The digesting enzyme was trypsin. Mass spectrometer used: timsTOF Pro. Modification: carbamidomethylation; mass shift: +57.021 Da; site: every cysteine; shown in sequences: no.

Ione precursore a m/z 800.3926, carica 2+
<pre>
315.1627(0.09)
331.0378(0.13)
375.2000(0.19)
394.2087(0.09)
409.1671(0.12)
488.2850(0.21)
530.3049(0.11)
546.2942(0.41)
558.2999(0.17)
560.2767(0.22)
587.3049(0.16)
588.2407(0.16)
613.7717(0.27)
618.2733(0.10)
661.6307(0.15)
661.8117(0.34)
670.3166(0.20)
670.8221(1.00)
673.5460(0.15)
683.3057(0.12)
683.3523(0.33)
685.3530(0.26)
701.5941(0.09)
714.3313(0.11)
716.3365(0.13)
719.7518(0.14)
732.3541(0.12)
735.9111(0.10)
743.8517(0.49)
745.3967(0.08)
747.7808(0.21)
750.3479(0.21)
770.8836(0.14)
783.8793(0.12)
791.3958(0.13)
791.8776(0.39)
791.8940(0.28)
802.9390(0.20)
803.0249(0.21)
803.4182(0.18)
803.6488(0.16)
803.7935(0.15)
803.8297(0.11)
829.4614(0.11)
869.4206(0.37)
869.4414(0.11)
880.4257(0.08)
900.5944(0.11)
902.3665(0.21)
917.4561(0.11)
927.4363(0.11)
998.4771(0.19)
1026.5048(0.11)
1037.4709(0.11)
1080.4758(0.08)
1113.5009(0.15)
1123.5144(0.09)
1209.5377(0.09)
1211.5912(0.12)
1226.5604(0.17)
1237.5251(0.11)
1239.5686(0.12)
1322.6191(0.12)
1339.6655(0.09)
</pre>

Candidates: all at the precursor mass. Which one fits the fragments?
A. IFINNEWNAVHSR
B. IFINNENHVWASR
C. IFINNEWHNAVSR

IFINNEWHNAVSR (C). Matched b and y ions by option: 9 for A, 7 for B and 11 for C.

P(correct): 99%
Peak identities: y12^2+ at 743.8517, y5 at 546.2942, y11-17^2+ at 661.8117, y6 at 683.3523, precursor-17^2+ at 791.8940, b4 at 488.2850, y11^2+ at 670.3166, internal FIN at 375.2000, y8 at 998.4771, y10 at 1226.5604, precursor-18^2+ at 791.3958, a10 at 1211.5912, y11-17 at 1322.6191, b10 at 1239.5686, y7 at 869.4414, b8-17 at 1037.4709, b7 at 917.4561, y11 at 1339.6655, y10-17 at 1209.5377